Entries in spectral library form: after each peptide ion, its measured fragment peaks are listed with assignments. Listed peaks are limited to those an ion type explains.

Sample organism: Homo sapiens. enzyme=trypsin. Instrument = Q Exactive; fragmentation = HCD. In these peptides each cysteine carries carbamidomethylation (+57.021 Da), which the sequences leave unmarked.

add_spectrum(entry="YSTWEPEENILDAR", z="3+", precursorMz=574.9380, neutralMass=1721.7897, mz=[102.056, 136.076, 159.092, 175.120, 181.097, 223.109, 246.157, 361.183, 470.190, 474.267, 701.392, 830.436, 1056.527], abundance=[34, 76, 74, 42, 9, 26, 100, 37, 15, 47, 15, 25, 51], assignment=["Imm-E", "Imm-Y", "Imm-W", "y1", "y3^2", "a2", "y2", "y3", "int. PEEN", "y4", "y6", "y7", "y9"])
Conf.: near certain, 99%

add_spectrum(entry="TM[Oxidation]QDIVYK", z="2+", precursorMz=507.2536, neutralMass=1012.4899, mz=[101.072, 104.053, 129.103, 130.087, 136.076, 147.113, 185.092, 249.091, 310.177, 357.179, 409.243, 456.244, 475.254, 492.176, 522.331, 637.358, 747.404, 748.397, 765.417], abundance=[10, 25, 100, 35, 66, 66, 28, 32, 69, 20, 32, 9, 17, 15, 16, 17, 14, 37, 42], assignment=["Imm-Q", "Imm-M", "y1-18", "y1-17", "Imm-Y", "y1", "b2-64", "b2", "y2", "int. QDI", "y3", "int. QDIV", "precursor-64^2", "b4", "y4", "y5", "y6-18", "y6-17", "y6"])
Conf.: near certain, 99%

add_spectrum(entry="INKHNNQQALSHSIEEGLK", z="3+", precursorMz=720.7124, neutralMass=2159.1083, mz=[101.072, 110.072, 129.103, 130.087, 147.113, 225.099, 228.135, 243.145, 260.197, 317.218, 446.261, 456.744, 475.278, 500.260, 516.256, 524.771, 557.297, 575.304, 602.301, 615.820, 688.387, 714.708, 715.040, 775.421, 834.428, 894.432, 902.949, 912.483, 942.452, 950.956, 966.983, 967.484, 999.512, 1183.619, 1248.623], abundance=[7, 41, 100, 36, 47, 7, 23, 17, 8, 37, 22, 33, 21, 21, 7, 24, 13, 20, 17, 7, 8, 7, 44, 48, 38, 16, 64, 41, 8, 17, 8, 18, 65, 15, 14], assignment=["Imm-Q", "Imm-H", "y1-18", "y1-17", "y1", "int. SH", "b2", "int. NK", "y2", "y3", "y4", "y8^2", "b4-18", "y9^2", "b9-17^2", "b9^2", "y5-18", "y5", "y16^3", "b11-18^2", "y6", "precursor-18^3", "precursor-17^3", "y7", "y15^2", "y16-17^2", "y16^2", "y8", "b17-17^2", "b17^2", "y17^2", "y17^2 M+1", "y9", "y11", "b11"])
Conf.: near certain, 99%

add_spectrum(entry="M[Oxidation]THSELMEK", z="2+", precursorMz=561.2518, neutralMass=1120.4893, mz=[102.056, 110.072, 129.103, 130.087, 147.113, 258.146, 276.156, 368.137, 407.194, 428.205, 437.212, 487.733, 552.249, 552.744, 584.215, 602.226, 649.319, 697.298, 715.308, 736.356, 846.348, 873.413], abundance=[26, 51, 100, 56, 71, 61, 39, 8, 10, 14, 78, 11, 9, 10, 11, 26, 10, 8, 59, 81, 11, 46], assignment=["Imm-E", "Imm-H", "y1-18", "y1-17", "y1", "y2-18", "y2", "b3-18", "y3", "y7-18^2", "y7^2", "y8^2", "precursor-18^2", "precursor-17^2", "b5-18", "b5", "y5", "b6-18", "b6", "y6", "b7", "y7"])
Conf.: near certain, 99%

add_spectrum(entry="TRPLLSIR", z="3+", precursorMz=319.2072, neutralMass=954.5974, mz=[112.088, 157.109, 158.093, 173.129, 175.119, 183.149, 188.121, 201.124, 211.145, 240.146, 241.130, 258.157, 288.203, 355.209, 358.209, 375.236, 427.783, 440.299, 468.294, 470.307, 488.321, 553.386, 581.376, 583.393, 601.402], abundance=[4, 2, 9, 24, 41, 10, 2, 10, 2, 3, 23, 20, 14, 5, 4, 100, 1, 43, 76, 8, 19, 5, 4, 2, 3], assignment=["Imm-R-17", "y1-18", "y1-17", "int. LS-28", "y1", "int. PL-28", "y3^2", "int. LS", "int. PL", "b2-18", "b2-17", "b2", "y2", "b3", "y3-17", "y3", "y7^2", "a4", "b4", "y4-18", "y4", "a5", "b5", "y5-18", "y5"])
Conf.: near certain, 99%